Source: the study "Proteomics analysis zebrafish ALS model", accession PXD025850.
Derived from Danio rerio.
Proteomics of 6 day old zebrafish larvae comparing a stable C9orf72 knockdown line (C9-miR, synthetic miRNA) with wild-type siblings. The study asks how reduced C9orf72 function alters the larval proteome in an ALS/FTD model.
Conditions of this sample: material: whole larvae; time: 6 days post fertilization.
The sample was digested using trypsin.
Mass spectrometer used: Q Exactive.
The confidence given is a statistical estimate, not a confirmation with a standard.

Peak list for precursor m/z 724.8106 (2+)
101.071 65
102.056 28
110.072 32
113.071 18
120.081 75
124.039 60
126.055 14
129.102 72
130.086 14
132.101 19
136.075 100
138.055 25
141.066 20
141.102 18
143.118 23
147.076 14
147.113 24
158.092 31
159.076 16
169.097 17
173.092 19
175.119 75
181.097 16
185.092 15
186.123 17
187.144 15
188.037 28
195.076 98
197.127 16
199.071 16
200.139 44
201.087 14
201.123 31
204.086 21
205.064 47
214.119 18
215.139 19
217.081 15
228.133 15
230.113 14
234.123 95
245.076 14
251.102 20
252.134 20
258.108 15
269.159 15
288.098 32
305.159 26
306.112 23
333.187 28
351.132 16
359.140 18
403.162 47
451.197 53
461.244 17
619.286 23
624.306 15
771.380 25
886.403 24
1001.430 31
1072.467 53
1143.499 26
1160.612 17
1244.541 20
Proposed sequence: GM(+15.99)TAADDFYQGTR 99%
Elemental formula: C60H89N17O23S | Calculated monoisotopic mass: 1447.6038 Da | Precursor mass error: +2.0 ppm | Backbone bonds with an ion: 10 of 12 | Observed mass: 1447.607 Da
Fragment matches: 101.071 is Q immonium | 120.081 is F immonium | 136.075 is Y immonium | 141.066 is b2-CH4SO | 158.092 is y1-NH3 | 175.119 is y1 | 205.064 is b2 | 258.108 is int(AAD) | 288.098 is b3-H2O | 306.112 is b3 | 333.187 is y3 | 359.140 is b4-H2O | 461.244 is y4 | 624.306 is y5 | 771.380 is y6 | 886.403 is y7 | 1001.430 is y8 | 1072.467 is y9 | 1143.499 is y10 | 1244.541 is y11